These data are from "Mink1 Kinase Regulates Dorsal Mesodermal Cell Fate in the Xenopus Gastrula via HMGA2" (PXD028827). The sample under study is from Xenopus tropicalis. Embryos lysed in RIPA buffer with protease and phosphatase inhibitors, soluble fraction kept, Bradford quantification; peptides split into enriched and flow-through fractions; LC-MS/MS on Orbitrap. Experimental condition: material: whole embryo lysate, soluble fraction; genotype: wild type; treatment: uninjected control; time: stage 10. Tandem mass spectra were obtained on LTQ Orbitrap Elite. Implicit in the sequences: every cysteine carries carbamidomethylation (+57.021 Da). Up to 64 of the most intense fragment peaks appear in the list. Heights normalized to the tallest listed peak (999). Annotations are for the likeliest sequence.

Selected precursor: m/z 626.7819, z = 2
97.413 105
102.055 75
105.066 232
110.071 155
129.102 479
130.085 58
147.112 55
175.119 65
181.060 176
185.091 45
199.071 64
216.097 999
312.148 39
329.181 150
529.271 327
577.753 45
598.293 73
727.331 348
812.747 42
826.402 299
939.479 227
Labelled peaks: 175.119 is y1 +R, 529.271 is y4 +PEQ, 216.097 is b2 +SQ, 329.181 is b3 +I, 598.293 is y5-98, 727.331 is y6-98, 826.402 is y7-98, 939.479 is y8-98, 199.071 is b2-17, 312.148 is b3-17, 102.055 is E immonium
Possible peptides:
  SQIVES[+79.9663]PEQR (confidence 99%)
Molecular formula: C48H82N15O22P
Mass error: -0.3 ppm
Explained intensity: 66%
Cleavages seen: 4 of 9
Precursor neutral mass: 1251.549 Da